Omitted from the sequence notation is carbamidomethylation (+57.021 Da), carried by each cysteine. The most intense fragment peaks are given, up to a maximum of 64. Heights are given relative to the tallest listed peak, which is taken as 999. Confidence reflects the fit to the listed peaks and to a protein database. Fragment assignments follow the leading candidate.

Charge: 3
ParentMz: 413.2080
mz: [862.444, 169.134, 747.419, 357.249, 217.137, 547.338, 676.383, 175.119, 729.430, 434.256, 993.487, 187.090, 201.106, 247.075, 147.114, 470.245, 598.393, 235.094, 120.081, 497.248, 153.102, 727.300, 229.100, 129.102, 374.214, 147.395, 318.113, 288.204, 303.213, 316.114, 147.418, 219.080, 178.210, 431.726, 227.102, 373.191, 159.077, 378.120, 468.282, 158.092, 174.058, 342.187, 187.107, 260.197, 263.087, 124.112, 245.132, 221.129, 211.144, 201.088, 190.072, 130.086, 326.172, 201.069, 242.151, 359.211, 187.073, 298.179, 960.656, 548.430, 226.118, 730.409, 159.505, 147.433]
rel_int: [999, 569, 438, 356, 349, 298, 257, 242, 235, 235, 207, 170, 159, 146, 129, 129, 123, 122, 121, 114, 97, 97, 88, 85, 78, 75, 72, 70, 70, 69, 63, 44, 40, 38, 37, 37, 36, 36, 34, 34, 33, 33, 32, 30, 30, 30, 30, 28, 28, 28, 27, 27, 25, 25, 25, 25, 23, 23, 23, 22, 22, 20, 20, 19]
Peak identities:
158.092 → y1-NH3+
159.077 → internal DA-CO
175.119 → y1+
187.073 → internal DA
201.088 → internal AE
217.137 → a2+
219.080 → internal MD-CO
235.094 → internal MM-CO
245.132 → b2+
247.075 → internal MD
263.087 → internal MM
303.213 → y2+
316.114 → internal DAE
318.113 → internal MDA
374.214 → y6++
431.726 → y7++
434.256 → y3+
497.248 → y8++
547.338 → y4+
676.383 → y5+
747.419 → y6+
862.444 → y7+
993.487 → y8+
Assignment: LMMDAEIMKR (0.99)
Elemental formula: C51H92N14O15S3
Monoisotopic mass: 1236.6029 Da
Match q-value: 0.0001
Residues whose order the peaks leave open: L1-M2

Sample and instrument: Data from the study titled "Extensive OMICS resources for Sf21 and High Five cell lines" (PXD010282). Species in the dataset: Spodoptera frugiperda and Trichoplusia ni. Sample conditions: strain: High Five; material: cells; extract: tryptic peptides, high pH reversed-phase prefractionated; method: MaxQuant Andromeda peak list, HCD FTMS. Protein cleavage by trypsin. Charge deconvolution was applied to those fragments whose charge was readable.